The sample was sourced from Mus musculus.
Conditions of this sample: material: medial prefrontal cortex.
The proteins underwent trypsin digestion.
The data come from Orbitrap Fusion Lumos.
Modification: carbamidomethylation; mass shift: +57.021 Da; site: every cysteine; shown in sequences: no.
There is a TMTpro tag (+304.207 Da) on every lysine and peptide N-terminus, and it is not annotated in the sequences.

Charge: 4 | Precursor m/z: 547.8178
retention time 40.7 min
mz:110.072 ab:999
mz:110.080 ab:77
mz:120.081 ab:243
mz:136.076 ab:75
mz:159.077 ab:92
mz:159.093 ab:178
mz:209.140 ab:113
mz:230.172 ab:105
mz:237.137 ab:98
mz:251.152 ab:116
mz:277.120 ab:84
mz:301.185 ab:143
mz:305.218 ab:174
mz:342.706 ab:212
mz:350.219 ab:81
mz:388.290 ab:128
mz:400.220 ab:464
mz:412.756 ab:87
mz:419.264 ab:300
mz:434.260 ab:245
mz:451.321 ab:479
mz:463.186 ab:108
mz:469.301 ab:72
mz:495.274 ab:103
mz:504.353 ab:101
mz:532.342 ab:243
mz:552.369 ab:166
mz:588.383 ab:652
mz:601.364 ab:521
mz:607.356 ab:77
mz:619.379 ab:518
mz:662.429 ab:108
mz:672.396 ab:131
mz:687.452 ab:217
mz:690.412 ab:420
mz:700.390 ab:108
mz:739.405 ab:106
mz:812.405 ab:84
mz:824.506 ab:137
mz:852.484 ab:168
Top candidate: GGLSAVDAFEIHVHK
Match confidence: 0.99
Modifications: only the fixed ones
Formula: C87[13C]14H160N22[15N]4O27
Monoisotopic mass: 2187.2297 Da
Share of listed intensity explained: 70%
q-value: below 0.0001
Precursor neutral mass: 2187.242 Da
Residues the ladder does not order: G1-G2, D7-A8, F9-E10
Peak labels:
mz:110.072 ab:999 immonium H
mz:110.080 ab:77 ?
mz:120.081 ab:243 immonium F
mz:136.076 ab:75 ?
mz:159.077 ab:92 internal SA
mz:159.093 ab:178 ?
mz:209.140 ab:113 internal HV-CO
mz:230.172 ab:105 ?
mz:237.137 ab:98 internal HV
mz:251.152 ab:116 internal IH
mz:277.120 ab:84 internal FE
mz:301.185 ab:143 ?
mz:305.218 ab:174 ?
mz:342.706 ab:212 ?
mz:350.219 ab:81 internal IHV
mz:388.290 ab:128 ?
mz:400.220 ab:464 ?
mz:412.756 ab:87 y4++
mz:419.264 ab:300 b2
mz:434.260 ab:245 ?
mz:451.321 ab:479 y1
mz:463.186 ab:108 internal DAFE
mz:469.301 ab:72 y5++
mz:495.274 ab:103 ?
mz:504.353 ab:101 a3
mz:532.342 ab:243 b3
mz:552.369 ab:166 ?
mz:588.383 ab:652 y2
mz:601.364 ab:521 b4-H2O
mz:607.356 ab:77 y7++
mz:619.379 ab:518 b4
mz:662.429 ab:108 ?
mz:672.396 ab:131 b5-H2O
mz:687.452 ab:217 y3
mz:690.412 ab:420 b5
mz:700.390 ab:108 y9++
mz:739.405 ab:106 ?
mz:812.405 ab:84 ?
mz:824.506 ab:137 y4
mz:852.484 ab:168 ?